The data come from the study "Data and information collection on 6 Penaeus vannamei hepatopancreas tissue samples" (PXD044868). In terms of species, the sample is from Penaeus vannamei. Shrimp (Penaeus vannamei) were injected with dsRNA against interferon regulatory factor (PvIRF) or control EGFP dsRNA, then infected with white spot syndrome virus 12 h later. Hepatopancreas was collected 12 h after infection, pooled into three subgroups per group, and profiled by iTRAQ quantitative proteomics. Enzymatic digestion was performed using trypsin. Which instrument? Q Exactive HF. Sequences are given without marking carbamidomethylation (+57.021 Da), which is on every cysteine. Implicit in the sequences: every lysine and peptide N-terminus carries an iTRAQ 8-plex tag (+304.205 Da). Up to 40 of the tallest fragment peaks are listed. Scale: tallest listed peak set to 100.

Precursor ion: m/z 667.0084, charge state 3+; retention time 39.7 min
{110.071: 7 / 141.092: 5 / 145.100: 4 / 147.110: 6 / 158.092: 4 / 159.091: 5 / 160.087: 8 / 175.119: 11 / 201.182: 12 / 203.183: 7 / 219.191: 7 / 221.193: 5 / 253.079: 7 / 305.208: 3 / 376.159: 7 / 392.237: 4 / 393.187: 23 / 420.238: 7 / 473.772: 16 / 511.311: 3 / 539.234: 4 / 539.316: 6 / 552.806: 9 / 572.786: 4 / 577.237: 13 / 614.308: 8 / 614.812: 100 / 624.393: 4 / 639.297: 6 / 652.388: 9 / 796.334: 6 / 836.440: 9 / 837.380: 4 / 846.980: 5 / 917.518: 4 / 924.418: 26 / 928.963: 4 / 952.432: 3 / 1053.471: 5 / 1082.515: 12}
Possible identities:
1. RLWADTGVQECFGR | 90%
Calculated mass: 1998.0048 Da | Matched intensity: 17% | Residues whose order the peaks leave open: R1-D5, Q9-E10, C11-G13
Marked peaks:
- y1-NH3, 158.092
- imm(W), 159.091
- y1, 175.119
- whole tag, 305.208
- b5++, 473.772
- y4, 539.234
- b7++, 552.806
- y6, 796.334
- y8, 952.432
- y9, 1053.471